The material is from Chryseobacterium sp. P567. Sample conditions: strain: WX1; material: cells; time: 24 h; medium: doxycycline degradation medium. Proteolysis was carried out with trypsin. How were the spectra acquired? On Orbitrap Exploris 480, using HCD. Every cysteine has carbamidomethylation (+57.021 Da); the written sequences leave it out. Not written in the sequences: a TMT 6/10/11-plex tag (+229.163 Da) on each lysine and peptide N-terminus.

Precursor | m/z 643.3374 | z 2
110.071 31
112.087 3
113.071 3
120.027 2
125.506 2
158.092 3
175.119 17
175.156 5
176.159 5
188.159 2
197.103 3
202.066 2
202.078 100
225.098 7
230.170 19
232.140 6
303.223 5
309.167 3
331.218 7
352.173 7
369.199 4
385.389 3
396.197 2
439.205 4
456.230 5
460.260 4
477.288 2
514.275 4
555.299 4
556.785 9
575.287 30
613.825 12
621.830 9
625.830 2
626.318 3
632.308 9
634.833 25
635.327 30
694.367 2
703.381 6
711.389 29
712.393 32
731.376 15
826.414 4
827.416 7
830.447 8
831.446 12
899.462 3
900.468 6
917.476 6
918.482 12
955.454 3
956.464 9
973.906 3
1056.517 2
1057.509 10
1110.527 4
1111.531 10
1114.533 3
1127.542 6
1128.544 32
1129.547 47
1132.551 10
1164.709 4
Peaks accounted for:
110.071: immonium H
112.087: immonium R-NH3
158.092: y1-NH3
175.119: y1
230.170: cleaved tag
232.140: y2
303.223: a1
331.218: b1
352.173: y3-NH3
369.199: y3
439.205: y4-NH3
456.230: y4
460.260: b2
555.299: y5
575.287: b3
632.308: b4
694.367: y7-NH3
703.381: a5
711.389: y7
731.376: b5
826.414: y8
830.447: b6
899.462: b7-H2O
917.476: b7
955.454: y9
Candidate: TEN(deam)GVVSHGR [99%]
Modifications: deamidation on N3
Error: -1.8 ppm
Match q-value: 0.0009
Order not fixed by the main ion series: none